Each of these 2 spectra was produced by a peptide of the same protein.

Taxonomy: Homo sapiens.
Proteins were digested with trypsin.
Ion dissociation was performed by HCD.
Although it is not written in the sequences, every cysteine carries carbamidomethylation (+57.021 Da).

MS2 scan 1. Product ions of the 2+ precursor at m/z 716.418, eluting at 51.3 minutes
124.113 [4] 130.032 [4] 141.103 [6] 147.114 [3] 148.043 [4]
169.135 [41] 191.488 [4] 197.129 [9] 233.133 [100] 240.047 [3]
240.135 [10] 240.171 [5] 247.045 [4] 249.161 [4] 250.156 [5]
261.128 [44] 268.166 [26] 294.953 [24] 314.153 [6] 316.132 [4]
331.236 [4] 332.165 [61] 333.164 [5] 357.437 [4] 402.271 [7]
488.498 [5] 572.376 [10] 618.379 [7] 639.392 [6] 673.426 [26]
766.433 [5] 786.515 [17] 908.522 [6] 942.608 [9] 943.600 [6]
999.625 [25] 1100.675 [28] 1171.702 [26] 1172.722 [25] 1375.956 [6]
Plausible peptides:
1. M(+15.99)IATGGVITGLAALK (very high)
Matched peaks:
mz,ion
147.11,y1
197.13,b2-CH4SO
233.13,a2
261.13,b2
268.17,b3-CH4SO
314.15,b3-H2O
331.24,y3
332.17,b3
402.27,y4
572.38,y6
673.43,y7
786.52,y8
942.61,y10
999.63,y11
1100.68,y12
1171.70,y13

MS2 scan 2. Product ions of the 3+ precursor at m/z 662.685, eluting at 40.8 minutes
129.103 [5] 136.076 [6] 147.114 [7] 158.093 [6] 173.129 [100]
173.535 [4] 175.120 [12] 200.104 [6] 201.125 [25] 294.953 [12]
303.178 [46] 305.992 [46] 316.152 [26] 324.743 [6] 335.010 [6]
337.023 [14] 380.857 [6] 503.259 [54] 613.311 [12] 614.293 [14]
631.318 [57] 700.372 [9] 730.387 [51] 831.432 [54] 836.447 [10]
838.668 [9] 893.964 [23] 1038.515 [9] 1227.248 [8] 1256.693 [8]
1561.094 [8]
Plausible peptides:
1. SLDLDRGPSTLTVQAEQR (very high)
Matched peaks:
mz,ion
158.09,y1-NH3
173.13,a2
175.12,y1
200.10,internal QA
201.13,b2
303.18,y2
316.15,b3
503.26,y4
613.31,y5-H2O
614.29,y5-NH3
631.32,y5
700.37,b6
730.39,y6
831.43,y7

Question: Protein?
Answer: Transmembrane protein 200A (TMEM200A, Q86VY9).

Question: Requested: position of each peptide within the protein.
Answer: MIATGGVITGLAALK (1-15), SLDLDRGPSTLTVQAEQR (397-414).

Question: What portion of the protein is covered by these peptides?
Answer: 33 of 491 residues (7%).